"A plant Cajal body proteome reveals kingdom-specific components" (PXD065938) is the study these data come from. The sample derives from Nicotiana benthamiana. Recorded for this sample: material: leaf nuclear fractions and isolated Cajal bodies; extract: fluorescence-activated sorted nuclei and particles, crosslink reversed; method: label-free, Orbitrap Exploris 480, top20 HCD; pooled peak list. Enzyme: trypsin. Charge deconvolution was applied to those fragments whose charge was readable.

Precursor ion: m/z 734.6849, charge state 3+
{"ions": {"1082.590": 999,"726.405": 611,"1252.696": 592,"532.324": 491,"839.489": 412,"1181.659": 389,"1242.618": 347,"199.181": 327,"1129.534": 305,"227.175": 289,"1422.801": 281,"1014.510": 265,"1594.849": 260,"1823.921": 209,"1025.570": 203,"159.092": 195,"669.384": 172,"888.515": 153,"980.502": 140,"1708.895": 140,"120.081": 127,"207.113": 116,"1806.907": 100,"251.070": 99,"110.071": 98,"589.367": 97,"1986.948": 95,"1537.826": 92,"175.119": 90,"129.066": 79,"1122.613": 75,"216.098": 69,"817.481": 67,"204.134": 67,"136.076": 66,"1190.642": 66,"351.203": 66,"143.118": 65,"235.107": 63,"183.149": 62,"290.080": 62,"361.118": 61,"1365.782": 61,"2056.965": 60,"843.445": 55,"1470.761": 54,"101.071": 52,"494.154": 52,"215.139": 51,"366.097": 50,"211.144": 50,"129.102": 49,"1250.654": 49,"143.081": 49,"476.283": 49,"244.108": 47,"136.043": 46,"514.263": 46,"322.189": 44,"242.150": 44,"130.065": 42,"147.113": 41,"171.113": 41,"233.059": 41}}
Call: AGSM(diox)DNGDGIAVGWLGHPIFR
Assignment confidence: probable
Other possibilities: none
Mods: dioxidation on M4
Molecular formula: C96H144N28O30S
Theoretical neutral mass: 2201.0324 Da
Precursor error: +0.2 ppm
Intensity explained: 68%
Bonds covered: 18 of 20
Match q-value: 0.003
Order not fixed by the main ion series: A1-G2, P18-I19
Annotation:
ion	m/z
y1	175.119
y2	322.189
y4	532.324
y5	669.384
y6	726.405
y7	839.489
y8	1025.570
y9	1082.590
y10	1181.659
y11	1252.696
y12	1365.782
y13	1422.801
y14	1537.826
y15	1594.849
y16	1708.895
y17	1823.921
y18	1986.948
b2	129.066
b3	216.098
b5	494.154
y17-NH3	1806.907
y19-NH3	2056.965
b4-H2O	361.118
a2	101.071
int. GI-CO	143.118
int. GI	171.113
int. PI-CO	183.149
int. PI	211.144
int. SM(diox)-H2O	233.059
int. GIA	242.150
int. GW	244.108
int. SM(diox)	251.070
int. SM(diox)D	366.097
imm(H)	110.071
imm(F)	120.081
imm(W)	159.092